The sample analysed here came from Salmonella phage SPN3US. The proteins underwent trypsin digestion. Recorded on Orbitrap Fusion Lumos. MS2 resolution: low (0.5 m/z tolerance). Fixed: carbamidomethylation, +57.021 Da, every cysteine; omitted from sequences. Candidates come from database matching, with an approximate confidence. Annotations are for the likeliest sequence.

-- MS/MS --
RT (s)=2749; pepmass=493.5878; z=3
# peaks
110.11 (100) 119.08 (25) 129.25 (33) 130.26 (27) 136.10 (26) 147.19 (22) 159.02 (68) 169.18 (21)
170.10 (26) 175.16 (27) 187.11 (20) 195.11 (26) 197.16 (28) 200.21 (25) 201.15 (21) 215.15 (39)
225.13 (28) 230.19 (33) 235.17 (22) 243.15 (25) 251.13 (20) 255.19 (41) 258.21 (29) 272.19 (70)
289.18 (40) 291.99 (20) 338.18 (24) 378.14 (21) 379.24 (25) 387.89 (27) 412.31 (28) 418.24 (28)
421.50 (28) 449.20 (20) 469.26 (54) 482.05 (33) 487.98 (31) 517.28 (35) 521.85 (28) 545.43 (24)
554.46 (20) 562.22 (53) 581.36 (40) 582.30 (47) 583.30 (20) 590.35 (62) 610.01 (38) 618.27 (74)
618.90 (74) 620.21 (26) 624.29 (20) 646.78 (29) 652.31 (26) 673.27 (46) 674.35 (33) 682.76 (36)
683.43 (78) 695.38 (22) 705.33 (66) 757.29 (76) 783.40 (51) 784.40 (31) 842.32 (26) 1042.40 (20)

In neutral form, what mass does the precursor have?
First m/z − 1.00728, then × 3: 1477.742 Da.

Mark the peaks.
y1 = 175.16, y2 = 289.18, y3 = 418.24, y4 = 517.28, y5 = 618.27, y6 = 705.33, y7 = 842.32, y9 = 1042.40, y9 2+ = 521.85, y10 2+ = 590.35, y11 2+ = 646.78, b6 2+ = 387.89, b8 2+ = 482.05, a2 = 272.19, H immonium = 110.11, W immonium = 159.02

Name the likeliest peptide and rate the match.
WLHSLHSTVENR
Match probability: 0.99
Competing matches: none in contention

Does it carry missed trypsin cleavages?
No, none.